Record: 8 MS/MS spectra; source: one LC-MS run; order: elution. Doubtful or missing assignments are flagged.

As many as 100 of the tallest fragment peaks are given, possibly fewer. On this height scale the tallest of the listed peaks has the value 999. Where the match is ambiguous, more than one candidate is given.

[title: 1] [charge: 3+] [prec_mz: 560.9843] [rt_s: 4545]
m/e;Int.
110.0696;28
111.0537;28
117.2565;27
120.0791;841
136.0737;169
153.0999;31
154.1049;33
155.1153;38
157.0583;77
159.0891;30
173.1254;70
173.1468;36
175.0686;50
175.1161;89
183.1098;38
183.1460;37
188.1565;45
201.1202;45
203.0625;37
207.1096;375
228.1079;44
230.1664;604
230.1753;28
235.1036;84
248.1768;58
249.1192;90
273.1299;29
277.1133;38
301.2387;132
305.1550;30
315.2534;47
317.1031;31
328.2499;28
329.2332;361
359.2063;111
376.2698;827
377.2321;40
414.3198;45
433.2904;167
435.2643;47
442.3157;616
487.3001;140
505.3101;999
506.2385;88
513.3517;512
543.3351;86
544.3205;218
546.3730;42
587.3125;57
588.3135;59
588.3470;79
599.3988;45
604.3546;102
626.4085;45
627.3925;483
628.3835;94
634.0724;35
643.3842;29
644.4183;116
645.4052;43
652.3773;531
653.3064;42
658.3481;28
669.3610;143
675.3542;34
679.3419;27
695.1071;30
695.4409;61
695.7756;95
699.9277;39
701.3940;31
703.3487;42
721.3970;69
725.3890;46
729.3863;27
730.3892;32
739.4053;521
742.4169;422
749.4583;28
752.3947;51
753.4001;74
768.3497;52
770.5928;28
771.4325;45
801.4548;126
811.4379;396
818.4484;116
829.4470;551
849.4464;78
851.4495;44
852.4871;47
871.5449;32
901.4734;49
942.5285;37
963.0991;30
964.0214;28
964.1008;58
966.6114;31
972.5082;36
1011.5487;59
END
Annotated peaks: 120.0791 (imm F) | 173.1254 (int. SL-CO) | 175.0686 (int. N[+0.9840]S-CO) | 183.1098 (int. SL-H2O) | 201.1202 (int. SL) | 203.0625 (int. N[+0.9840]S) | 207.1096 (int. SF-CO) | 230.1664 (cleaved tag) | 235.1036 (int. SF) | 249.1192 (int. FE-CO) | 277.1133 (int. FE) | 301.2387 (a1) | 317.1031 (int. NN[+0.9840]S) | 329.2332 (b1) | 376.2698 (y1) | 414.3198 (a2) | 442.3157 (b2) | 487.3001 (y2-H2O) | 505.3101 (y2) | 513.3517 (b3) | 599.3988 (a4) | 627.3925 (b4) | 652.3773 (y3) | 721.3970 (y4-H2O) | 725.3890 (b5-NH3) | 739.4053 (y4) | 742.4169 (b5) | 801.4548 (a6) | 811.4379 (b6-H2O) | 829.4470 (b6) | 852.4871 (y5) | 942.5285 (b7) | 1011.5487 (b8-H2O)
Proposed sequence: [+229.1629]-VLANN[+0.9840]SLSFEK[+229.1629] (prob. 0.95)
Error: -11.2 ppm
Protein match: Signal recognition particle subunit SRP72 (Srp72, F8VQC1)
Residues: 74-84
Species: Mus musculus
Measured neutral mass: 1679.931 Da

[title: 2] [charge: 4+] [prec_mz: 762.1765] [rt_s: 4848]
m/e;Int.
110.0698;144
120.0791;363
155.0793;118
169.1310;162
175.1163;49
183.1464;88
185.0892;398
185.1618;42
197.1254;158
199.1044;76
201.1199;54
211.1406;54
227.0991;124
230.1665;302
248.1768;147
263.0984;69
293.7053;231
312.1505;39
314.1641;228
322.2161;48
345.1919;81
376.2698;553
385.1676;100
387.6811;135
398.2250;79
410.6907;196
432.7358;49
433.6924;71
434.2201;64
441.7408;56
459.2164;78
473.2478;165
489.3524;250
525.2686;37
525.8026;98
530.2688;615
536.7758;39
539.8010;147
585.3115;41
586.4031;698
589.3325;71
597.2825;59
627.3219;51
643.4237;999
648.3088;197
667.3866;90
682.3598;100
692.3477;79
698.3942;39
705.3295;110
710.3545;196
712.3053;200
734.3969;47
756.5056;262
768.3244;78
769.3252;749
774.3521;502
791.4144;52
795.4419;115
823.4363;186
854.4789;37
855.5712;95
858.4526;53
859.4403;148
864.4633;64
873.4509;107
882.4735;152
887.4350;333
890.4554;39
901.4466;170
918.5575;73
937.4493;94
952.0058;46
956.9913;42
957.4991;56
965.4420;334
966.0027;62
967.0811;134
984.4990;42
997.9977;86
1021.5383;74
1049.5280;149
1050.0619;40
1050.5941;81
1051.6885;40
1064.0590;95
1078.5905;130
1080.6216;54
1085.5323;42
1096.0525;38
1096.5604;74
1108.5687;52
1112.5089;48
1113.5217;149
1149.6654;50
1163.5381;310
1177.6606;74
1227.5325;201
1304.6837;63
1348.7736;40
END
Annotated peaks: 230.1665 (cleaved tag) | 293.7053 (y3^2) | 322.2161 (y4^2) | 345.1919 (b1) | 376.2698 (y1) | 473.2478 (b2) | 489.3524 (y2) | 530.2688 (b3) | 586.4031 (y3) | 627.3219 (b4) | 643.4237 (y4) | 667.3866 (int. PPK[+229.1629]N[+0.9840]) | 698.3942 (int. PK[+229.1629]N[+0.9840]Q) | 710.3545 (b5-CH4SO) | 756.5056 (y5) | 774.3521 (b5) | 795.4419 (int. PPK[+229.1629]N[+0.9840]Q) | 823.4363 (b6-CH4SO) | 855.5712 (y6) | 859.4403 (a6) | 882.4735 (int. PPK[+229.1629]N[+0.9840]QS) | 887.4350 (b6) | 890.4554 (b12^2) | 918.5575 (y13^2) | 967.0811 (y14^2) | 997.9977 (b14^2) | 1049.5280 (b8-CH4SO) | 1051.6885 (y8) | 1085.5323 (a8) | 1096.0525 (b16^2) | 1096.5604 (b16^2 M+1) | 1113.5217 (b8)
Proposed sequence: [+229.1629]-DQGPM[+15.9949]LPEPPK[+229.1629]N[+0.9840]QSPVVLGPIK[+229.1629] (prob. 0.90)
Error: -13.8 ppm
Protein match: Microtubule-associated protein 6 (Map6, Q7TSJ2)
Residues: 819-840
Species: Mus musculus
Measured neutral mass: 3044.677 Da

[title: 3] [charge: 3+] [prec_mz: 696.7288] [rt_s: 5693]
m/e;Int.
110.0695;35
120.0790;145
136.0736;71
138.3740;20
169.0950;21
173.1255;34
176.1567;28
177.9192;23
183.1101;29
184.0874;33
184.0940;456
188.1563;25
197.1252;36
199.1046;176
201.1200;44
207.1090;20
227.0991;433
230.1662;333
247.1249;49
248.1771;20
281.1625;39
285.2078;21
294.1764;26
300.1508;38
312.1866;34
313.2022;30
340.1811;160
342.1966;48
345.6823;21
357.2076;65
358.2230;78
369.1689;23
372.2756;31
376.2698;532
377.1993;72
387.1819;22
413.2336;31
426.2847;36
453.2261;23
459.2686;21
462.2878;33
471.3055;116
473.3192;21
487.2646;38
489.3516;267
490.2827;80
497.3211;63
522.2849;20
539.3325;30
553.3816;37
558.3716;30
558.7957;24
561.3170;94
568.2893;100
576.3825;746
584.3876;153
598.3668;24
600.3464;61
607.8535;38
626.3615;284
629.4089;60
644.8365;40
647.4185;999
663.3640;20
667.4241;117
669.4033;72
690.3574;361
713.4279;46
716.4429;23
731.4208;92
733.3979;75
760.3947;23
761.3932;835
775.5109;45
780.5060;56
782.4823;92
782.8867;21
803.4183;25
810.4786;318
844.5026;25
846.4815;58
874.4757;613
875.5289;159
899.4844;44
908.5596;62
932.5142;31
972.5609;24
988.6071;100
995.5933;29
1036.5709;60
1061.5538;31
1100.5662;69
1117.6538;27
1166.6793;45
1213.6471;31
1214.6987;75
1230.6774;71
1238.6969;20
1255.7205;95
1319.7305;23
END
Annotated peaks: 173.1255 (int. SI-CO) | 183.1101 (int. SI-H2O) | 199.1046 (int. PE-CO) | 201.1200 (int. SI) | 227.0991 (int. PE) | 230.1662 (cleaved tag) | 300.1508 (int. K[+100.0160]A) | 340.1811 (int. IPE) | 342.1966 (int. LK[+100.0160]) | 369.1689 (int. K[+100.0160]AS-H2O) | 376.2698 (y1) | 377.1993 (b1) | 387.1819 (int. K[+100.0160]AS) | 413.2336 (int. LK[+100.0160]A) | 426.2847 (b2-CH4SO) | 462.2878 (a2) | 489.3516 (y2) | 490.2827 (b2) | 497.3211 (b3-CH4SO) | 558.3716 (y3-H2O) | 561.3170 (b3) | 568.2893 (int. PELK[+100.0160]) | 576.3825 (y3) | 607.8535 (y8^2) | 626.3615 (b4-CH4SO) | 629.4089 (y4-H2O) | 647.4185 (y4) | 690.3574 (b4) | 733.3979 (a5) | 761.3932 (b5) | 810.4786 (b6-CH4SO) | 846.4815 (a6) | 874.4757 (b6) | 875.5289 (y5) | 988.6071 (y6) | 1036.5709 (b8-CH4SO) | 1100.5662 (b8) | 1117.6538 (y7) | 1213.6471 (b9) | 1214.6987 (y8)
Proposed sequence: [+229.1629]-M[+15.9949]IAEAIPELK[+100.0160]ASIK[+229.1629] (prob. 0.90)
Error: -14.7 ppm
Protein match: Malate dehydrogenase, mitochondrial (Mdh2, P08249)
Residues: 315-328
Species: Mus musculus
Measured neutral mass: 2087.165 Da

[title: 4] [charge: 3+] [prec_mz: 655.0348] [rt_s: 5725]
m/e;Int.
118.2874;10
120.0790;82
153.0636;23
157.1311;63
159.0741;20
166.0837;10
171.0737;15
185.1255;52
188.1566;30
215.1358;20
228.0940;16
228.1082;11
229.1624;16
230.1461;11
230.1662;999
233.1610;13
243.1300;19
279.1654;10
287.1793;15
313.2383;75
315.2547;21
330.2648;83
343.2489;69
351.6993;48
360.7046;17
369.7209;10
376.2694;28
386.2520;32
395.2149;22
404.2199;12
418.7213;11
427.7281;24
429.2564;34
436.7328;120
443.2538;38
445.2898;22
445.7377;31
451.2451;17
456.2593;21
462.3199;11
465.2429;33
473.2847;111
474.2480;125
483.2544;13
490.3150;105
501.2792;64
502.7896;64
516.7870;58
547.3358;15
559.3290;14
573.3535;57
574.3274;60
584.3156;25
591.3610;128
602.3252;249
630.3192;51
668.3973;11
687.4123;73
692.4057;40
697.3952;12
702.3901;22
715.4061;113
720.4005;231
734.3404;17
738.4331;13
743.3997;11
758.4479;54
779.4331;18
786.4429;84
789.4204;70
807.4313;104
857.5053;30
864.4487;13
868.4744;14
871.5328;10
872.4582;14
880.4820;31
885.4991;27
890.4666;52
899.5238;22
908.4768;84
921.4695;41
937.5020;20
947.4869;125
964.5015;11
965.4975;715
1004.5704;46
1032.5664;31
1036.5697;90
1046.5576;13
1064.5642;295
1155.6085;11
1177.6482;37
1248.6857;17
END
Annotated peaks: 120.0790 (imm F) | 157.1311 (int. LA-CO) | 159.0741 (int. TG) | 185.1255 (int. LA) | 215.1358 (int. LE-CO) | 230.1662 (cleaved tag) | 243.1300 (int. LE) | 315.2547 (a1) | 343.2489 (b1) | 376.2694 (y1) | 456.2593 (y2-NH3) | 462.3199 (a2) | 473.2847 (y2) | 490.3150 (b2) | 573.3535 (b3-H2O) | 584.3156 (y3-H2O) | 591.3610 (b3) | 602.3252 (y3) | 692.4057 (a4) | 697.3952 (y4-H2O) | 702.3901 (b4-H2O) | 715.4061 (y4) | 720.4005 (b4) | 779.4331 (a5) | 786.4429 (y5) | 789.4204 (b5-H2O) | 807.4313 (b5) | 880.4820 (a6) | 890.4666 (b6-H2O) | 899.5238 (y6) | 908.4768 (b6) | 937.5020 (a7) | 947.4869 (b7-H2O) | 965.4975 (b7) | 1036.5697 (a8) | 1046.5576 (b8-H2O) | 1064.5642 (b8) | 1177.6482 (b9) | 1248.6857 (b10)
Proposed sequence: [+229.1629]-LFTESTGVLALED[-18.0106]K[+229.1629] (prob. 0.90)
Error: -12.9 ppm
Measured neutral mass: 1962.083 Da

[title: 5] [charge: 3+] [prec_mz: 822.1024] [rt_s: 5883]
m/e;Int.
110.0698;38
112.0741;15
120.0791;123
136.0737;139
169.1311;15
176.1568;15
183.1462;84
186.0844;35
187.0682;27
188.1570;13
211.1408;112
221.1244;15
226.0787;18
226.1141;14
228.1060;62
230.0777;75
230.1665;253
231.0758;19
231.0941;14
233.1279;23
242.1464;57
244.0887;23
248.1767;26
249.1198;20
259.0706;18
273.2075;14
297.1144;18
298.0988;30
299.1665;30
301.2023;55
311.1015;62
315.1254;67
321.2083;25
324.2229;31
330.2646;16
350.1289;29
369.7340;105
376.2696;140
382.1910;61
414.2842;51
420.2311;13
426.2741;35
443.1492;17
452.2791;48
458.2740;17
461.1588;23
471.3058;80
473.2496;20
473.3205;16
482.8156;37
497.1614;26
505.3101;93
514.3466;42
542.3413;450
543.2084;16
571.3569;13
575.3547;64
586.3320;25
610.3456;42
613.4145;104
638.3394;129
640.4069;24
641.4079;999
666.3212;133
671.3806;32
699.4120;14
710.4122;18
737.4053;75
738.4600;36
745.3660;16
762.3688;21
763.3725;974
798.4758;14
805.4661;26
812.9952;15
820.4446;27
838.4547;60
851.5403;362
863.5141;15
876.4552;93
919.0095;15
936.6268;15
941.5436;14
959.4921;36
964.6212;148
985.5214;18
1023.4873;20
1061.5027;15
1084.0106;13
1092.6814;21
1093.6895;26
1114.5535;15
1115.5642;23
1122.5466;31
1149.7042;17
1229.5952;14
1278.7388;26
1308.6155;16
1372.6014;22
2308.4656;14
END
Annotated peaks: no assignments
Proposed sequence: none found
Measured neutral mass: 2463.285 Da

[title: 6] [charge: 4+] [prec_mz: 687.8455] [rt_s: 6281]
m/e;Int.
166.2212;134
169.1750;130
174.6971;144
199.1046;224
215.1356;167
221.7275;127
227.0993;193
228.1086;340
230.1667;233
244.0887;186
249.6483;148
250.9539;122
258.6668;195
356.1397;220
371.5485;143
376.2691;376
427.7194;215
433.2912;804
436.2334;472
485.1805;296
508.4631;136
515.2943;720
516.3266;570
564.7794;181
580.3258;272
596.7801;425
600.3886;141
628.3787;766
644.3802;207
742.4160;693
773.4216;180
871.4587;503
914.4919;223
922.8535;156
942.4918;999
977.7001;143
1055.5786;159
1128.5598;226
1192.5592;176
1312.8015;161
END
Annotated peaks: 199.1046 (int. TP) | 215.1356 (int. LT) | 227.0993 (int. PE) | 230.1667 (cleaved tag) | 244.0887 (int. NE) | 356.1397 (int. PEE) | 376.2691 (y1) | 433.2912 (y2) | 485.1805 (int. PEEE) | 515.2943 (b3) | 516.3266 (y3-CH4SO) | 564.7794 (y8-CH4SO^2) | 580.3258 (y3) | 596.7801 (y8^2) | 628.3787 (b4) | 644.3802 (y4-CH4SO) | 742.4160 (b5) | 773.4216 (y5-CH4SO) | 871.4587 (b6) | 942.4918 (b7) | 1055.5786 (b8) | 1128.5598 (y8-CH4SO) | 1192.5592 (y8)
Proposed sequence: [+229.1629]-N[+0.9840]GLLNEALELTGTPEEEQM[+15.9949]GK[+229.1629] (prob. 0.95)
Error: -15.0 ppm
Protein match: A-type voltage-gated potassium channel KCND3 (Kcnd3, Q9Z0V1)
Residues: 447-467
Species: Mus musculus
Measured neutral mass: 2747.353 Da

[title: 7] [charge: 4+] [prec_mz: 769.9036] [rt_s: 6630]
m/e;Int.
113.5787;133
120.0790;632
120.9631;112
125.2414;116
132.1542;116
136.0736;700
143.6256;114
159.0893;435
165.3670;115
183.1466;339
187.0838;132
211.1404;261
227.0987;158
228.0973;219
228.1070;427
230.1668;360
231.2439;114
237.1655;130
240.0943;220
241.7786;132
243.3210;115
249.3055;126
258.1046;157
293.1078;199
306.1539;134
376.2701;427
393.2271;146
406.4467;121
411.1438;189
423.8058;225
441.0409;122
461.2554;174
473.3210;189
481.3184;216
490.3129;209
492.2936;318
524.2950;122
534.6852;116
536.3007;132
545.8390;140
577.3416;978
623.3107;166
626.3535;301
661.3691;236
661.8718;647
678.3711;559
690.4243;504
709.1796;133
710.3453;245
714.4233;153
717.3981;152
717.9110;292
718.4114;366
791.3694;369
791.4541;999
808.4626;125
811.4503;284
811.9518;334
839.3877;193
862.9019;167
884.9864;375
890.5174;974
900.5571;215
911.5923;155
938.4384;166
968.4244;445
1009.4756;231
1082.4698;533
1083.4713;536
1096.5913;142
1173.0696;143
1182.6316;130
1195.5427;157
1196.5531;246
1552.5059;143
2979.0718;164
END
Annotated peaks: 120.0790 (imm F) | 136.0736 (imm Y) | 159.0893 (imm W) | 230.1668 (cleaved tag) | 376.2701 (y1) | 423.8058 (y3^2) | 481.3184 (y4^2) | 545.8390 (y5^2) | 623.3107 (b3) | 661.3691 (y7^2) | 661.8718 (y7^2 M+1) | 710.3453 (b4) | 717.9110 (y8^2) | 718.4114 (y8^2 M+1) | 839.3877 (b5) | 968.4244 (b6) | 1082.4698 (b7) | 1083.4713 (b7 M+1) | 1195.5427 (b8) | 1196.5531 (b8 M+1)
Proposed sequence: [+229.1629]-TEYSEENLLFWLAC[+57.0215]EDLK[+229.1629]K[+229.1629] with an M+1 precursor (prob. 0.99)
Protein match: Regulator of G-protein signaling 17 (Rgs17, Q9QZB0)
Residues: 104-122
Species: Mus musculus
Measured neutral mass: 3075.585 Da (M+1 peak)

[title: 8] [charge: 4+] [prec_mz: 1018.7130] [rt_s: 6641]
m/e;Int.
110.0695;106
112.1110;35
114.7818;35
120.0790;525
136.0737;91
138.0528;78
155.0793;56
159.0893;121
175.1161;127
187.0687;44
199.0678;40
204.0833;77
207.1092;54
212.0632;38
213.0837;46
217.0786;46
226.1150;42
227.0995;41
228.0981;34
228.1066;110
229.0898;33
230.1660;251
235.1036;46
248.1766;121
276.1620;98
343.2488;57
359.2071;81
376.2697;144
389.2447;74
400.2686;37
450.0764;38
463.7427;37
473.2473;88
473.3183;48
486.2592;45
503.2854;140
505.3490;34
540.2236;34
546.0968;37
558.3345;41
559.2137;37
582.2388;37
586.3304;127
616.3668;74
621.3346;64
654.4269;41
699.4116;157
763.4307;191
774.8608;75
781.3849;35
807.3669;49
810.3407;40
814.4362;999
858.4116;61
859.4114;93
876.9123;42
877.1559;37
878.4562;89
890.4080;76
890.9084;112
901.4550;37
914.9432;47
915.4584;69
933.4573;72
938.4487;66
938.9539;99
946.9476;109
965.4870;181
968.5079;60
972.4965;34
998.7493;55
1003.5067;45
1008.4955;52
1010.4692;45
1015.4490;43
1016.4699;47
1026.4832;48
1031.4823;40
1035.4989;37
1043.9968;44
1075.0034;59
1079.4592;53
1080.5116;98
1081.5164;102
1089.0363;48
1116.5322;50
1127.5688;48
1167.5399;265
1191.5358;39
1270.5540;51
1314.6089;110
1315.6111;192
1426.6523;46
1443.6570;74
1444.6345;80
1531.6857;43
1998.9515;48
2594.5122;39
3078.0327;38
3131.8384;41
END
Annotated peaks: 110.0695 (imm H) | 120.0790 (imm F) | 155.0793 (int. PG) | 159.0893 (imm W) | 175.1161 (y1) | 199.0678 (int. SE-H2O) | 207.1092 (int. SF-CO) | 213.0837 (int. DP) | 217.0786 (int. SE) | 226.1150 (int. GPA) | 229.0898 (int. NN) | 230.1660 (cleaved tag) | 235.1036 (int. SF) | 276.1620 (y2) | 359.2071 (b1) | 389.2447 (y3) | 473.2473 (b2) | 486.2592 (y4-NH3) | 503.2854 (y4) | 558.3345 (a3) | 586.3304 (b3) | 616.3668 (y5) | 699.4116 (b4) | 763.4307 (y6) | 814.4362 (b5) | 878.4562 (y7) | 890.4080 (b15^2) | 890.9084 (b15^2 M+1) | 946.9476 (b16^2) | 965.4870 (y8) | 968.5079 (b7) | 1080.5116 (y9) | 1081.5164 (y9 M+1) | 1167.5399 (y10) | 1314.6089 (y11) | 1315.6111 (y11 M+1) | 1443.6570 (y12)
Proposed sequence: [+229.1629]-ENLLDPGM[+15.9949]AAC[+57.0215]HGPALWSFNNSEFSDSDFLNITR with an M+1 precursor (prob. 0.85)
Protein match: Sacsin (Sacs, Q9JLC8)
Residues: 1509-1542
Species: Mus musculus
Measured neutral mass: 4070.823 Da (M+1 peak)

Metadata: The sample originates from Mus musculus. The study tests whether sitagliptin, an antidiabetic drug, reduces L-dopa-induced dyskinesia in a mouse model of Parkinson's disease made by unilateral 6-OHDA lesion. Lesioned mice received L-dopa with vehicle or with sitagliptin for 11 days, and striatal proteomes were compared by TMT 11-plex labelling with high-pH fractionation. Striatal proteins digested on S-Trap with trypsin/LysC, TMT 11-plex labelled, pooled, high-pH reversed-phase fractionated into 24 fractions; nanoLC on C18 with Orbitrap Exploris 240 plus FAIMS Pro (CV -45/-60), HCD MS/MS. Conditions of this sample: run type: fraction series; material: striatum; mixed conditions: vehicle + L-dopa and sitagliptin + L-dopa; fraction: fraction 05. The sample was digested using trypsin. Instrument used: Orbitrap Exploris 240. Fragmentation used: HCD.